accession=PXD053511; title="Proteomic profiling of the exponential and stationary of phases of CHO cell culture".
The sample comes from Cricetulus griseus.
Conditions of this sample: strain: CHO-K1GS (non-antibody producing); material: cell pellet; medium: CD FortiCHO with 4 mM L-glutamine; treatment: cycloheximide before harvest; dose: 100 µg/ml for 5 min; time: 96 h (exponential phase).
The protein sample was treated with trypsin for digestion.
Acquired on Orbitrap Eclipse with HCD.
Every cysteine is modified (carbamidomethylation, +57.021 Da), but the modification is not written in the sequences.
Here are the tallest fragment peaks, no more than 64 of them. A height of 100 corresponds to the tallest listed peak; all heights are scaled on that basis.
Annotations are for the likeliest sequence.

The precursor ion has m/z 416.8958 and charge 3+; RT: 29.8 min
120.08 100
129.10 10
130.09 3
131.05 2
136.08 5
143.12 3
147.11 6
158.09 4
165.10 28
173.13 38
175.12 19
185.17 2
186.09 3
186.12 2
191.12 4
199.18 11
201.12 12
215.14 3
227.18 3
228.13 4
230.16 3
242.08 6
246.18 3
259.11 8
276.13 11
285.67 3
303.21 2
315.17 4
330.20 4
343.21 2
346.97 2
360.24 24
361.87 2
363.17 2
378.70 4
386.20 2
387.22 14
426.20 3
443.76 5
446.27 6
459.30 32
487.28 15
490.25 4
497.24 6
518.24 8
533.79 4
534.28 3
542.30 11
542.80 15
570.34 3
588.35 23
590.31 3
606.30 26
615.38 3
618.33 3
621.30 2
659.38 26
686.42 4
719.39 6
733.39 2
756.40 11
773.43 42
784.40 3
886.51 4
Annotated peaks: 175.12 (y_1 +R), 303.21 (y_2 +K), 360.24 (y_3 +G), 459.30 (y_4 +V), 230.16 (y_4++), 588.35 (y_5 +E), 659.38 (y_6 +A), 330.20 (y_6++), 773.43 (y_7 +N), 387.22 (y_7++), 886.51 (y_8 +L), 443.76 (y_8++), 487.28 (y_9++ +S), 276.13 (b_2 +FQ), 363.17 (b_3 +S), 158.09 (y_1-NH3), 343.21 (y_3-NH3), 570.34 (y_5-H2O), 285.67 (y_5-H2O++), 756.40 (y_7-NH3), 378.70 (y_7-NH3++), 542.30 (y_10-H2O++), 542.80 (y_10-NH3++), 259.11 (b_2-NH3), 173.13 (int. SL-CO), 186.09 (int. NA), 186.12 (int. GK), 201.12 (int. SL), 228.13 (int. LN), 315.17 (int. SLN), 386.20 (int. SLNA), 120.08 (F immonium)
Proposed peptide: FQSLNAEVGKR
How sure: 99%
Calculated monoisotopic mass: 1247.6622 Da | Precursor error: +2.7 ppm | Matched intensity: 72% | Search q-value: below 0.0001 | Protein match: Leukocyte elastase inhibitor (Serpinb1, G3GWX6) | Measured neutral mass: 1247.666 Da